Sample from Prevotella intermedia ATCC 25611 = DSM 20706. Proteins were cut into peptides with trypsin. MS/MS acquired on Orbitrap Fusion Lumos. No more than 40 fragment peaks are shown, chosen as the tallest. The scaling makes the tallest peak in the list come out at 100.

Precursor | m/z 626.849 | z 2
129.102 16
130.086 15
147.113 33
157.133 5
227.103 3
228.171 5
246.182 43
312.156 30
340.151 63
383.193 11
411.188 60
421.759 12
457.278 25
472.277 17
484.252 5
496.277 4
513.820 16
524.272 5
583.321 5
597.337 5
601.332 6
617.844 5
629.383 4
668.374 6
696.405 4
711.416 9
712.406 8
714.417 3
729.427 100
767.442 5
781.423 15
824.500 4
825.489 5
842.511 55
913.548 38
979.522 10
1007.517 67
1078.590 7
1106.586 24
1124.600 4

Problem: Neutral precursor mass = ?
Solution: It comes to 1251.683 Da, via (m/z − 1.00728) × 2.

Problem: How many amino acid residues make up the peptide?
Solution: It contains 11 residues.

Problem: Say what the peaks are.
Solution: {"147.11": "y1", "246.18": "y2", "472.28": "y4", "729.43": "y6", "842.51": "y7", "421.76": "y7++", "913.55": "y8", "457.28": "y8++", "513.82": "y9++", "340.15": "b3", "411.19": "b4", "524.27": "b5", "781.42": "b7", "1007.52": "b9", "1106.59": "b10", "129.10": "y1-H2O", "130.09": "y1-NH3", "228.17": "y2-H2O", "711.42": "y6-H2O", "712.41": "y6-NH3", "824.50": "y7-H2O", "825.49": "y7-NH3", "312.16": "a3", "383.19": "a4", "496.28": "a5", "979.52": "a9", "1078.59": "a10", "617.84": "p-H2O++", "227.10": "internal-PE", "484.25": "internal-TRPE"}

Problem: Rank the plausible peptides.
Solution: (pyro)-QDIAITRPEVK
Certainty: confident

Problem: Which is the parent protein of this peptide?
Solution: Aerotolerance regulator BatD (CTM59_10250, A0A2M8TKN8), residues 141 to 151 (not unique: other genes encoding it, 9).